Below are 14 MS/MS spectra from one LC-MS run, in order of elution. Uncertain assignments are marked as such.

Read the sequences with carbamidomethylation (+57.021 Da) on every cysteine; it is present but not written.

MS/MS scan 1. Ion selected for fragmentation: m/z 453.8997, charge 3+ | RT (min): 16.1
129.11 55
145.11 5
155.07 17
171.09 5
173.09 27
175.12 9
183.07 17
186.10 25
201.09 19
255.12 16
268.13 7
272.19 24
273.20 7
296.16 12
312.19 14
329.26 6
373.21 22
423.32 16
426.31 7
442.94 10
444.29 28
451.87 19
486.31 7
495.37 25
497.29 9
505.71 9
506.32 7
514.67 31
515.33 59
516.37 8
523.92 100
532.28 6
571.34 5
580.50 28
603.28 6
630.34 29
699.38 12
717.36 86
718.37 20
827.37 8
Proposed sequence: unknown
Observed mass: 1358.677 Da

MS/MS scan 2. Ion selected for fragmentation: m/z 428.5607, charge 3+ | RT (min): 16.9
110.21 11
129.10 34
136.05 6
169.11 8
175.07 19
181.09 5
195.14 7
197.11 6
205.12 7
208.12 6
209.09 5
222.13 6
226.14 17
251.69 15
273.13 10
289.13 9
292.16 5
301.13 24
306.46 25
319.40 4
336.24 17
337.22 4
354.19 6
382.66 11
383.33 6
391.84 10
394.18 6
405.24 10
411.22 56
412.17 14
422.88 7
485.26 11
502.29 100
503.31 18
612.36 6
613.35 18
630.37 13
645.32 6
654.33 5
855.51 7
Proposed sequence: HYQPKQPVMR
Probability: 99%
Modified residues: none | Matched intensity: 59% | Backbone bonds with an ion: 6 of 9 | From protein: Cytochrome b (N4G62_15950, A0ABU5LUB8) | Observed mass: 1282.660 Da
Peaks accounted for: 502.29 (y4) | 411.22 (b3-H2O) | 301.13 (b2) | 175.07 (y1) | 613.35 (y5-NH3) | 503.31 (y4+i) | 251.69 (y4^2) | 630.37 (y5) | 485.26 (y4-NH3) | 405.24 (y3) | 391.84 (b6^2) | 273.13 (a2) | 289.13 (y2-NH3) | 855.51 (y7) | 136.05 (imm. Y) | 654.33 (b5)

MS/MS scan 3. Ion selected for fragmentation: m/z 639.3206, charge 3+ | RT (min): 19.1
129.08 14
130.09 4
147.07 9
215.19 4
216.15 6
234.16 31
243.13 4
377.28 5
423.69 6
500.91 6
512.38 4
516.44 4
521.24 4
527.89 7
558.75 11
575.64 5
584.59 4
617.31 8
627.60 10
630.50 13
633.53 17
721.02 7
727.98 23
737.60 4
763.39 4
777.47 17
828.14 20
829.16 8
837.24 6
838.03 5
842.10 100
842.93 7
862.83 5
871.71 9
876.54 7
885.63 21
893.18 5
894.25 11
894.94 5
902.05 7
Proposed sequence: IEAENANRRAEAEVESK
Probability: 98%
Modified residues: none | Matched intensity: 65% | Backbone bonds with an ion: 9 of 16 | From protein: Large ribosomal subunit protein bL9 (rplI, A0A147IQT1) | Observed mass: 1914.940 Da
Peaks accounted for: 842.10 (b15^2) | 234.16 (y2) | 727.98 (b13^2) | 885.63 (b16^2) | 633.53 (precursor-H2O^3) | 777.47 (b14^2) | 129.08 (y1-H2O) | 558.75 (y15^3) | 627.60 (b11^2) | 147.07 (y1) | 902.05 (y16^2) | 527.89 (b9^2) | 876.54 (b16-H2O^2) | 216.15 (y2-H2O) | 243.13 (b2) | 215.19 (a2) | 737.60 (y13^2)

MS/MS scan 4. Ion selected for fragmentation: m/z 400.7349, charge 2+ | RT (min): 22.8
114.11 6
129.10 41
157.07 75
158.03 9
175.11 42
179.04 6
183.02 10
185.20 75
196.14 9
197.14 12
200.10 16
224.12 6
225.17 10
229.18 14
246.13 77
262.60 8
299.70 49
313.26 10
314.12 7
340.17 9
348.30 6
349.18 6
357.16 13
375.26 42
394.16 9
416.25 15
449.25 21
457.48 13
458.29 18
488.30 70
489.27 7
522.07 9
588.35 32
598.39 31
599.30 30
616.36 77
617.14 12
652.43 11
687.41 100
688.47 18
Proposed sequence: IAQIEAR
Probability: 90%
Modified residues: none | Matched intensity: 60% | Backbone bonds with an ion: 6 of 6 | Observed mass: 799.455 Da
Peaks accounted for: 687.41 (y6) | 246.13 (y2) | 616.36 (y5) | 185.20 (b2) | 157.07 (a2 or y1-H2O) | 488.30 (y4) | 175.11 (y1) | 375.26 (y3) | 688.47 (y6+i) | 229.18 (y2-NH3) | 357.16 (y3-H2O) | 313.26 (b3) | 489.27 (y4+i)

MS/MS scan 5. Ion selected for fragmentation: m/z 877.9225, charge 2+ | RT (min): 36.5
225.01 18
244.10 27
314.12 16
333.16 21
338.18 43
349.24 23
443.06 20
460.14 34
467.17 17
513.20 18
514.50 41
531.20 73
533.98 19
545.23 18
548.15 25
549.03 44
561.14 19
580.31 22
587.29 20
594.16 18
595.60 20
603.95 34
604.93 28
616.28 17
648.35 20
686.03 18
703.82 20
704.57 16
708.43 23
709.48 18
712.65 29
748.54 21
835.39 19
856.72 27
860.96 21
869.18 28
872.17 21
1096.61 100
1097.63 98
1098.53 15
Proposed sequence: unidentified
Observed mass: 1753.830 Da

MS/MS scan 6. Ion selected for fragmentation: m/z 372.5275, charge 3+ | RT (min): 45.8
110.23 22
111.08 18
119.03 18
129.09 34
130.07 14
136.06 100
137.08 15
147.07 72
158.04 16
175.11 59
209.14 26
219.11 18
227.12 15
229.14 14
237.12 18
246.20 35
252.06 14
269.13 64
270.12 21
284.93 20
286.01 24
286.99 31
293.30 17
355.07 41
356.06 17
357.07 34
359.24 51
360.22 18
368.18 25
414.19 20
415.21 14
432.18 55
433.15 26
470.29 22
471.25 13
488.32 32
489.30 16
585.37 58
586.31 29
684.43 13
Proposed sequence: YMHVPELAR
Probability: 95%
Modified residues: none | Matched intensity: 47% | Backbone bonds with an ion: 6 of 8 | Observed mass: 1114.561 Da
Peaks accounted for: 136.06 (imm. Y) | 175.11 (y1) | 585.37 (y5) | 432.18 (b3) | 359.24 (y3) | 246.20 (y2) | 488.32 (y4) | 586.31 (y5+i) | 110.23 (imm. H) | 470.29 (y4-H2O) | 414.19 (b3-H2O) | 360.22 (y3+i) | 293.30 (y5^2) | 229.14 (y2-NH3) | 684.43 (y6)

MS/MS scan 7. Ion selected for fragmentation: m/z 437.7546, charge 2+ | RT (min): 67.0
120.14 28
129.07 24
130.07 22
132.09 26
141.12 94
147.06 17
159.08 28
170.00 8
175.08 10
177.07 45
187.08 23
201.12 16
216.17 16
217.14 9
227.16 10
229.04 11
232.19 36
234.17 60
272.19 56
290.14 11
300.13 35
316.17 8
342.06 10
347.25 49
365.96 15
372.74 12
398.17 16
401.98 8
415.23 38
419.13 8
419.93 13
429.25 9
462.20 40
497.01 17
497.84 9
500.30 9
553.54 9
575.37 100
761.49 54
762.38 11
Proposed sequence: IWLDISK
Probability: 98%
Modified residues: none | Matched intensity: 49% | Backbone bonds with an ion: 6 of 6 | Observed mass: 873.495 Da
Peaks accounted for: 575.37 (y5) | 234.17 (y2) | 272.19 (a2) | 761.49 (y6) | 347.25 (y3) | 462.20 (y4) | 300.13 (b2) | 159.08 (imm. W) | 129.07 (y1-H2O) | 147.06 (y1) | 216.17 (y2-H2O) | 762.38 (y6+i) | 500.30 (a4)

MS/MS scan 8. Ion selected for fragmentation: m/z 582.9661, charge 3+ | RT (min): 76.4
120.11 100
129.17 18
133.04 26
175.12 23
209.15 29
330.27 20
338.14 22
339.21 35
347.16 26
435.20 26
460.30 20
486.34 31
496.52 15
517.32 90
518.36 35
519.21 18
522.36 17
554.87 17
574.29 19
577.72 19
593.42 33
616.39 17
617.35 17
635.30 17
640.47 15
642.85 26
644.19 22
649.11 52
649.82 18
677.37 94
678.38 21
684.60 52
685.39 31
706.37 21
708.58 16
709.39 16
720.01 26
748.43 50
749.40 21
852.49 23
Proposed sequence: ALLHSICGFACGLTAR
Probability: 99%
Modified residues: only the fixed ones | Matched intensity: 52% | Backbone bonds with an ion: 9 of 15 | From protein: Bestrophin (HKX05_05210, A0A7Y7QZ47) | Observed mass: 1745.876 Da
Peaks accounted for: 120.11 (imm. F) | 677.37 (y6) | 517.32 (y5) | 748.43 (y7) | 518.36 (y5+i) | 339.21 (y6^2) | 435.20 (b4) | 347.16 (y3) | 852.49 (b8) | 175.12 (y1) | 644.19 (b12^2) | 749.40 (y7+i) | 678.38 (y6+i) | 460.30 (y4) | 522.36 (b5) | 635.30 (b12-H2O^2 or b6)

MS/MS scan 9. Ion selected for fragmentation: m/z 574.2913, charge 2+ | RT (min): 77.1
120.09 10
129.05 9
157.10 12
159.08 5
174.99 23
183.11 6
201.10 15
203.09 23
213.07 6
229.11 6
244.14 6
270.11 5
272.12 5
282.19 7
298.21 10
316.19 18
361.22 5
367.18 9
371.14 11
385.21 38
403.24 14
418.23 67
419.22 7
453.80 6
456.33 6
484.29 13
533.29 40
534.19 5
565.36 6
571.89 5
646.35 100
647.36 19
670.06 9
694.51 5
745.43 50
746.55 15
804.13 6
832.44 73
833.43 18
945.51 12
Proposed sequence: MAIVTDENVR
Probability: 30%
Other contenders: MAPFAQVPMR, probability 20%
Different peptides fit this precursor.
Observed mass: 1146.568 Da
Peaks accounted for (best match): 832.44 (y7) | 174.99 (y1 or a2) | 203.09 (b2) | 316.19 (b3) | 833.43 (y7+i) | 157.10 (y1-H2O) | 945.51 (y8) | 371.14 (y3-NH3) | 298.21 (b3-H2O) | 367.18 (y6^2) | 565.36 (precursor-H2O^2)

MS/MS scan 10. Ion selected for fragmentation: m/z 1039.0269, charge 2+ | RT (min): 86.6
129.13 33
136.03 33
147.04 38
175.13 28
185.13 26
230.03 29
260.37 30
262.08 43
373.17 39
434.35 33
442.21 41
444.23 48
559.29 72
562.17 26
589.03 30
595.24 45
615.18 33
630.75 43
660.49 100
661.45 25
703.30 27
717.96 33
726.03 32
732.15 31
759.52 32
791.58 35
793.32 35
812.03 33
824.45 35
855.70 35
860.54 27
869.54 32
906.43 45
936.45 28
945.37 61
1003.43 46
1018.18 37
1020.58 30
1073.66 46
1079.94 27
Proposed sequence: unassigned
Observed mass: 2076.039 Da

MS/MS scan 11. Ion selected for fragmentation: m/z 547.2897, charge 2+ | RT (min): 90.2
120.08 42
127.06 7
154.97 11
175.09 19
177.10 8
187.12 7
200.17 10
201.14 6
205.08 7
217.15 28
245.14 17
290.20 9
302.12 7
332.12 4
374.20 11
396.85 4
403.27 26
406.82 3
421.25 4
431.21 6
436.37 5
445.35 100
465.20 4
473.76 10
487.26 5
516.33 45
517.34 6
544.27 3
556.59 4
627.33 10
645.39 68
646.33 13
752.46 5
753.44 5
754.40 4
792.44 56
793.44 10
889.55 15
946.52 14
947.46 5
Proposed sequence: FGPFELIDR
Probability: 99%
Modified residues: none | Matched intensity: 73% | Backbone bonds with an ion: 8 of 8 | Observed mass: 1092.565 Da
Peaks accounted for: 445.35 (y7^2) | 645.39 (y5) | 792.44 (y6) | 516.33 (y4) | 403.27 (y3) | 175.09 (y1) | 889.55 (y7) | 946.52 (y8) | 646.33 (y5+i) | 473.76 (y8^2) | 793.44 (y6+i) | 627.33 (y5-H2O) | 290.20 (y2) | 177.10 (a2) | 187.12 (b2-H2O) | 205.08 (b2) | 302.12 (b3) | 431.21 (b4-H2O) | 517.34 (y4+i) | 436.37 (y7-H2O^2) | 947.46 (y8+i) | 421.25 (a4) | 396.85 (y6^2)

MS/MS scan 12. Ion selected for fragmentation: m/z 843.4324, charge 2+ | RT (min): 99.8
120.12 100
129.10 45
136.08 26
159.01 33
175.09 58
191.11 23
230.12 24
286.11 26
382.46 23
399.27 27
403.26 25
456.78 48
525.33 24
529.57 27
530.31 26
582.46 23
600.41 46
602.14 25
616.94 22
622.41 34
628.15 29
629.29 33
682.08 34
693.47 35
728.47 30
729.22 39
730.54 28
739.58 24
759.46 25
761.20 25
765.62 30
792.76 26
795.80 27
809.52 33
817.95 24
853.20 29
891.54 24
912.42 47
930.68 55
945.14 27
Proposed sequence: unknown
Observed mass: 1684.850 Da

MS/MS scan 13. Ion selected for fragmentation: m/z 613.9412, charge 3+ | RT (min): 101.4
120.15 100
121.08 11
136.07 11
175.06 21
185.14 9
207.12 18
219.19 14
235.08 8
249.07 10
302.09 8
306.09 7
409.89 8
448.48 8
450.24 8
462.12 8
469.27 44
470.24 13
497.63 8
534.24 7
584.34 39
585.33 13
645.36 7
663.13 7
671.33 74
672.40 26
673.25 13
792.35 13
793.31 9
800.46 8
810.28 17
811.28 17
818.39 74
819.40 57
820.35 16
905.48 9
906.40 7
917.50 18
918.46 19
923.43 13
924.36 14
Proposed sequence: unknown
Observed mass: 1838.802 Da

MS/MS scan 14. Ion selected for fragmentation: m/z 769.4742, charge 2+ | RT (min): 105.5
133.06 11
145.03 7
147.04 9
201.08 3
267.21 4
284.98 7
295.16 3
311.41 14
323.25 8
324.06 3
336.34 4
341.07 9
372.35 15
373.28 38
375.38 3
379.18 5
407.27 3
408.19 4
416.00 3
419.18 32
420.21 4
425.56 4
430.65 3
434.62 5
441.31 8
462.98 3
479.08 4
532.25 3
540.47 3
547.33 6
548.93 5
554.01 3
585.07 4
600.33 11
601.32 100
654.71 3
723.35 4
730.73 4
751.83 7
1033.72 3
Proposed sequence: none found
Observed mass: 1536.934 Da

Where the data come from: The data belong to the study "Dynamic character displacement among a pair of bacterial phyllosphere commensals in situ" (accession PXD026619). Species listed for the study: Rhizobium sp. Leaf68 and Sphingomonas sp. Leaf257. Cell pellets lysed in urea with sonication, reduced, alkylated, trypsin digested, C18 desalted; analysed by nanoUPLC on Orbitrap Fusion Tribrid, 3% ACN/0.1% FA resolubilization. The proteins underwent trypsin digestion. Mass spectrometer: Orbitrap Fusion. Fragmentation method: HCD. Fragment masses are of low resolution, good to about 0.5 m/z.